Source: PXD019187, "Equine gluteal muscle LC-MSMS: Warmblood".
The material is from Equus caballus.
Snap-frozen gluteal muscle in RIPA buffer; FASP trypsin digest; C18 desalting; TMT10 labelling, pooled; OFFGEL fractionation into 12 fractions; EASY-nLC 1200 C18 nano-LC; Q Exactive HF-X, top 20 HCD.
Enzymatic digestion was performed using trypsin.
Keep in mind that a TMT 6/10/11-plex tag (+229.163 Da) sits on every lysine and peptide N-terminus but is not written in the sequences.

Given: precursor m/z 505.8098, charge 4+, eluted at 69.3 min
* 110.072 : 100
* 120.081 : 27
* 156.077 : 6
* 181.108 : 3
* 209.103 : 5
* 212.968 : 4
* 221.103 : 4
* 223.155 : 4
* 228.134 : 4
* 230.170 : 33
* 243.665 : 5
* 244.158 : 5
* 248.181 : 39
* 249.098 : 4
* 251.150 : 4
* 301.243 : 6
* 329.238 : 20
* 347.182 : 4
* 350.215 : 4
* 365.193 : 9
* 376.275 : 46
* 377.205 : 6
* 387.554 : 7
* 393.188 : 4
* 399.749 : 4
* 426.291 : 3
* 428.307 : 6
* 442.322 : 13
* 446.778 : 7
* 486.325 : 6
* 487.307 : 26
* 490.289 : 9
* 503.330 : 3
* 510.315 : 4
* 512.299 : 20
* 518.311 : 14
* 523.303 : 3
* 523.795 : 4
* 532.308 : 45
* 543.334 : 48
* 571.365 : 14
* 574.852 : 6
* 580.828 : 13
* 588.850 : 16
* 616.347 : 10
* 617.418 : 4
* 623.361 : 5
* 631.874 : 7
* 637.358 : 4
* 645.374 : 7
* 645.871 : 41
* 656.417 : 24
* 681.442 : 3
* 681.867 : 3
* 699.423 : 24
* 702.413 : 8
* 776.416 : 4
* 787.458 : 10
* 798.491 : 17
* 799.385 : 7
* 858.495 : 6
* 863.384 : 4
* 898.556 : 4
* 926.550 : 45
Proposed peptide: VIEQVQHINLLQK
Posterior probability: 99%
Chemical formula: C86[13C]8H160N22[15N]2O24; Calculated mass: 2019.2246 Da; Bonds covered: 11 of 12; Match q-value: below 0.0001; Taxon: Equus caballus; Observed mass: 2019.210 Da
Fragment ions:
* 110.072 : 100 [H immonium]
* 120.081 : 27 [unassigned]
* 156.077 : 6 [unassigned]
* 181.108 : 3 [unassigned]
* 209.103 : 5 [unassigned]
* 212.968 : 4 [unassigned]
* 221.103 : 4 [unassigned]
* 223.155 : 4 [internal HI-CO]
* 228.134 : 4 [internal QV]
* 230.170 : 33 [whole tag]
* 243.665 : 5 [unassigned]
* 244.158 : 5 [y2-NH3 2+]
* 248.181 : 39 [unassigned]
* 249.098 : 4 [unassigned]
* 251.150 : 4 [internal HI]
* 301.243 : 6 [a1]
* 329.238 : 20 [b1]
* 347.182 : 4 [unassigned]
* 350.215 : 4 [unassigned]
* 365.193 : 9 [internal VQH]
* 376.275 : 46 [y1]
* 377.205 : 6 [unassigned]
* 387.554 : 7 [unassigned]
* 393.188 : 4 [unassigned]
* 399.749 : 4 [unassigned]
* 426.291 : 3 [unassigned]
* 428.307 : 6 [unassigned]
* 442.322 : 13 [b2]
* 446.778 : 7 [unassigned]
* 486.325 : 6 [y2-H2O]
* 487.307 : 26 [y2-NH3]
* 490.289 : 9 [unassigned]
* 503.330 : 3 [unassigned]
* 510.315 : 4 [unassigned]
* 512.299 : 20 [unassigned]
* 518.311 : 14 [unassigned]
* 523.303 : 3 [b7-H2O 2+]
* 523.795 : 4 [b7-NH3 2+]
* 532.308 : 45 [b7 2+]
* 543.334 : 48 [unassigned]
* 571.365 : 14 [b3]
* 574.852 : 6 [unassigned]
* 580.828 : 13 [unassigned]
* 588.850 : 16 [b8 2+]
* 616.347 : 10 [unassigned]
* 617.418 : 4 [y3]
* 623.361 : 5 [unassigned]
* 631.874 : 7 [unassigned]
* 637.358 : 4 [b9-NH3 2+]
* 645.374 : 7 [unassigned]
* 645.871 : 41 [b9 2+]
* 656.417 : 24 [unassigned]
* 681.442 : 3 [unassigned]
* 681.867 : 3 [unassigned]
* 699.423 : 24 [b4]
* 702.413 : 8 [b10 2+]
* 776.416 : 4 [unassigned]
* 787.458 : 10 [unassigned]
* 798.491 : 17 [b5]
* 799.385 : 7 [unassigned]
* 858.495 : 6 [unassigned]
* 863.384 : 4 [unassigned]
* 898.556 : 4 [a6]
* 926.550 : 45 [b6]